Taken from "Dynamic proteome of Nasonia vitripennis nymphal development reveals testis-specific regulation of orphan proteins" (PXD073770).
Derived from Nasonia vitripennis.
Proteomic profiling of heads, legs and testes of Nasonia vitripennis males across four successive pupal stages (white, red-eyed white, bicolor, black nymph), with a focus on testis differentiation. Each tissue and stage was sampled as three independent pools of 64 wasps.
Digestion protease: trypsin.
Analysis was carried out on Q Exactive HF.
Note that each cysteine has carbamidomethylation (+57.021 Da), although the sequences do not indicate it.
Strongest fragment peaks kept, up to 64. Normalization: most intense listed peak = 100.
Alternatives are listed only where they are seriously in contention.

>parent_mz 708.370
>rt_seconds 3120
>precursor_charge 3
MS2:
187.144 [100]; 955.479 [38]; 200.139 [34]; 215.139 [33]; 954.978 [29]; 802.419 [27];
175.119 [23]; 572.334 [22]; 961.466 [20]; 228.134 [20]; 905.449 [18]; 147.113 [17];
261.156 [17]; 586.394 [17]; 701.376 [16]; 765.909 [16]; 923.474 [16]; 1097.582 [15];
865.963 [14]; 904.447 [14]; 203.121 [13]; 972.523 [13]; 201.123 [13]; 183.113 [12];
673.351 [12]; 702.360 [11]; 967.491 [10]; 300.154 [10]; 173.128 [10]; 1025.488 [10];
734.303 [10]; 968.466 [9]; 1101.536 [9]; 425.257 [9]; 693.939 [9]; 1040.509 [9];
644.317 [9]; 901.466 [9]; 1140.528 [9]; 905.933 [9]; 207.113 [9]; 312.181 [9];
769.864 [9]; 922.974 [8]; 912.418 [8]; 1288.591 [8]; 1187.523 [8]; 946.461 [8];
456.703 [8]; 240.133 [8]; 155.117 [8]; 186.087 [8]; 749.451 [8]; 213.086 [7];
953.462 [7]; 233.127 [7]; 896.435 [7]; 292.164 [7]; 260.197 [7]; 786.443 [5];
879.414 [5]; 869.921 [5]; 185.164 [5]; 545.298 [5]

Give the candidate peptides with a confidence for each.
TIVALSHLM(+15.99)TSSNSQLYNK
How sure: 0.90

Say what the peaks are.
- y1, 147.113
- a2, 187.144
- b2, 215.139
- y2, 261.156
- parent-H2O³⁺, 702.360
- y13²⁺, 769.864
- y15²⁺, 869.921
- y16-H2O²⁺, 896.435
- y16²⁺, 905.449
- b17-H2O²⁺, 922.974
- b17-NH3²⁺, 923.474
- y17-NH3²⁺, 946.461
- y8, 953.462
- y17²⁺, 954.978
- y17²⁺ iso1, 955.479
- y9, 1040.509
- y11, 1288.591

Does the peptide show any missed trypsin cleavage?
No missed cleavages.

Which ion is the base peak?
Identity of m/z 187.144: a2 - the first 2 residues (TI), charge 1+, minus CO.

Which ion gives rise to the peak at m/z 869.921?
The signal at m/z 869.921 is annotated y15²⁺: the last 15 residues (LSHLMTSSNSQLYNK), charge 2+.